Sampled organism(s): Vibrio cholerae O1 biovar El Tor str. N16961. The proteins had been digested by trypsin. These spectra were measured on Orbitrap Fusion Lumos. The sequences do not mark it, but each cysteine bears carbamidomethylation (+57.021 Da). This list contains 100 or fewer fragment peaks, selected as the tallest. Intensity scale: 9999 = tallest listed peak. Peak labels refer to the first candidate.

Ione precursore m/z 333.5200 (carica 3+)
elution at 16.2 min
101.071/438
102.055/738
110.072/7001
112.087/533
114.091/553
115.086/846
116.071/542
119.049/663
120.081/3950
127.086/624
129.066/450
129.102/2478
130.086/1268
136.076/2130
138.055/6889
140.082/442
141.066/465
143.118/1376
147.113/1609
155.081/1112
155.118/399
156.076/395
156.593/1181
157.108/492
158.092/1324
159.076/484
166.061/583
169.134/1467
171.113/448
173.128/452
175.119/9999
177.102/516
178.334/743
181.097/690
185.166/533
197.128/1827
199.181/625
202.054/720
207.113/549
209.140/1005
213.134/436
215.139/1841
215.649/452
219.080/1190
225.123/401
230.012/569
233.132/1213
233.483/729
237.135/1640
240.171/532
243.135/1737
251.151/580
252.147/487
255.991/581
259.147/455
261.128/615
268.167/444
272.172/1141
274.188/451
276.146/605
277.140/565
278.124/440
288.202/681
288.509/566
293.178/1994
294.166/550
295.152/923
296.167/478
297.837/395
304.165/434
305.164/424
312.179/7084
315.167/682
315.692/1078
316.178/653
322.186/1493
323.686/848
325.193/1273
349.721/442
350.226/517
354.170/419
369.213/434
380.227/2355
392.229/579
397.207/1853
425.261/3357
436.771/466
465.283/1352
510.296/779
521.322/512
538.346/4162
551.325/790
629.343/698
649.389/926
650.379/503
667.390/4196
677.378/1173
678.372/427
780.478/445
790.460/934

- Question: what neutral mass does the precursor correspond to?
  In daltons, 997.538, from (m/z − 1.00728) × 3.

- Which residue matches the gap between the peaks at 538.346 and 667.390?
  Difference 129.044, in line with glutamate (E) (residue mass 129.043).

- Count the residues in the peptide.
  8 residues.

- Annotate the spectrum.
  175.119  y1 +R
312.179  y2 +H
156.593  y2++
425.261  y3 +L
213.134  y3++
538.346  y4 +L
667.390  y5 +E
780.478  y6 +I
219.080  b2 +AM(+15.99)
157.108  y1-H2O
158.092  y1-NH3
294.166  y2-H2O
295.152  y2-NH3
521.322  y4-NH3
325.193  y5-H2O++
155.081  b2-CH4SO
268.167  b3-CH4SO
397.207  b4-CH4SO
510.296  b5-CH4SO
304.165  a3
102.055  imm(E)
110.072  imm(H)
112.087  imm(R-NH3)

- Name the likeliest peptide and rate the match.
  1. AM(+15.99)IELLHR: very high

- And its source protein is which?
  Transcriptional activator HlyU (hlyU, P52695), residues 94 to 101.

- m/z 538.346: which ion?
  It is y4 at m/z 538.346: the last 4 residues (LLHR), charge 1+.

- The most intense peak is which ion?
  m/z 175.119, ion y1, the last residue (R), charge 1+.